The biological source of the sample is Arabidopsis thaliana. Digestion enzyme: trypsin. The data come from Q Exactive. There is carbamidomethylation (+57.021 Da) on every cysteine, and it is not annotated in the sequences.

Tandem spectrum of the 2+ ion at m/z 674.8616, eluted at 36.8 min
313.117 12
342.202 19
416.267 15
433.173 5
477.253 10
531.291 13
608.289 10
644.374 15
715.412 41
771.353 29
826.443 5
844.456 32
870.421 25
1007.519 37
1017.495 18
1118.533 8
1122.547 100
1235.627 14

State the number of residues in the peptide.
Residues: 11.

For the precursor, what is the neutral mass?
1347.709 Da, from (m/z − 1.00728) × 2.

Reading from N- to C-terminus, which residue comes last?
Arginine [R].

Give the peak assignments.
y3 +LQR (416.267), y4 +D (531.291), y5 +L (644.374), y6 +A (715.412), y7 +E (844.456), y8 +Y (1007.519), y9 +D (1122.547), y10 +L (1235.627), b3 +LLD (342.202), y7-H2O (826.443)

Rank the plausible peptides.
LLDYEALDLQR
Estimated probability: 0.99
Probably co-isolated: DNTFVYMCGLK [z=2] - y4 (477.253), y5 (608.289), y6 (771.353), y7 (870.421), y8 (1017.495)